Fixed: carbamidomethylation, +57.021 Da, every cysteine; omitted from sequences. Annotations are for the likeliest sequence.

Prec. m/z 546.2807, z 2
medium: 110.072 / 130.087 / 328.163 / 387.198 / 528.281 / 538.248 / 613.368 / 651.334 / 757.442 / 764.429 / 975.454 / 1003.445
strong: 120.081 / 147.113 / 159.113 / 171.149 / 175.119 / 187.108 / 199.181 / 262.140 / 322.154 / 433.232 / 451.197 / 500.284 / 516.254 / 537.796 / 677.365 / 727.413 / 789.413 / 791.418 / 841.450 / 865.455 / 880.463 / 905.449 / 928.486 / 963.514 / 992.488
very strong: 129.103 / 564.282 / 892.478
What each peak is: 159.113: a2, 175.119: y1, 187.108: b2, 322.154: y2, 387.198: y6-H2O 2+, 451.197: y3, 500.284: a5, 528.281: b5, 564.282: y4, 613.368: y5-CH4SO, 677.365: y5, 727.413: y6-CH4SO, 791.418: y6, 841.450: y7-CH4SO, 905.449: y7, 928.486: y8-CH4SO, 975.454: y8-NH3, 992.488: y8
Top candidate: VSNNLLEM[+15.9949]R
Confidence in the match: low, 50%
Alternatives: VSNNLIEM[+15.9949]R - low, 50%
Neutral mass: 1090.547 Da
Further peaks fit a co-eluting peptide: KAQILFEDK [z=2] - 147.113: y1, 262.140: y2, 538.248: y4, 651.334: y5, 892.478: y7, 963.514: y8

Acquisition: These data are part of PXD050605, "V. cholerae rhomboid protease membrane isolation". Material from Vibrio cholerae O1 biovar El Tor str. N16961 was analysed. Conditions of this sample: strain: N16961; material: membrane fraction; fraction: gel band 10. Proteolysis: trypsin. Measured on Orbitrap Fusion Lumos.